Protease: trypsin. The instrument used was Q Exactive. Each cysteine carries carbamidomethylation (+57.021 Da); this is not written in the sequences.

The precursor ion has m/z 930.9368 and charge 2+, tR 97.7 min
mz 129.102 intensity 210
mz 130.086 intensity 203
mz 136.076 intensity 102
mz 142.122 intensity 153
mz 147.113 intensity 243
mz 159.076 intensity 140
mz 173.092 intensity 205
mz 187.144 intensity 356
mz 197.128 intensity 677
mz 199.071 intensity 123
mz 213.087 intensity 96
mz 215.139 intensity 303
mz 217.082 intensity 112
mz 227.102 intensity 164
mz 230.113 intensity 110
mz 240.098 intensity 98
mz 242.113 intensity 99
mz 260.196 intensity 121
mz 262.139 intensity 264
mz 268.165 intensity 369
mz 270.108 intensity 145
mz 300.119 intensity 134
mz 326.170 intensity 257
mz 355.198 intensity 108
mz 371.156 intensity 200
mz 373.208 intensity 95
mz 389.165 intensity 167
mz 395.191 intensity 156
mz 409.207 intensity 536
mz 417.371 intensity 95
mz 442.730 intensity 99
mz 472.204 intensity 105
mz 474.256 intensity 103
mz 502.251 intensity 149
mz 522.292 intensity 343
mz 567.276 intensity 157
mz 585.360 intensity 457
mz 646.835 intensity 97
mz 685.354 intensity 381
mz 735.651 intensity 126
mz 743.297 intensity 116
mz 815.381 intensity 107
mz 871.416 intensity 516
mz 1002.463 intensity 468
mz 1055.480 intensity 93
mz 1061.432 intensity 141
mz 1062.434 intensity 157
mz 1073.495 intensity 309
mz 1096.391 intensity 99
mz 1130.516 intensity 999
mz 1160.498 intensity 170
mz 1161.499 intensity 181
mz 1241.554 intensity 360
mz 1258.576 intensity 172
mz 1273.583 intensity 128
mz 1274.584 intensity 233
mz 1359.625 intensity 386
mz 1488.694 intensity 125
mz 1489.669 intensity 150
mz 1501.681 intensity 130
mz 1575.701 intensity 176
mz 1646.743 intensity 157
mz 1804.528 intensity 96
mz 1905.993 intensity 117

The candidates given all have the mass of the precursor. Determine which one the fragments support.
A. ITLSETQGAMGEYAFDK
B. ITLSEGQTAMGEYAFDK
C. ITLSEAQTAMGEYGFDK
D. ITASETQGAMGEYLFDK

ITASETQGAMGEYLFDK, listed as D.

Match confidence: 99%
Assigned peaks: 129.102 y_1-H2O | 130.086 y_1-NH3 | 136.076 imm. Y | 147.113 y_1 | 159.076 internal AS | 173.092 internal TA | 187.144 a_2 | 197.128 b_2-H2O | 199.071 internal SE-H2O | 215.139 b_2 | 217.082 internal SE | 230.113 internal TQ | 262.139 y_2 | 268.165 b_3-H2O | 355.198 b_4-H2O | 373.208 b_4 | 389.165 internal TASE | 409.207 y_3 | 474.256 a_5 | 502.251 b_5 | 522.292 y_4 | 685.354 y_5 | 871.416 y_7 | 1002.463 y_8 | 1055.480 y_9-H2O | 1073.495 y_9 | 1130.516 y_10 | 1241.554 y_11-NH3 | 1258.576 y_11 | 1359.625 y_12 | 1575.701 y_14 | 1646.743 y_15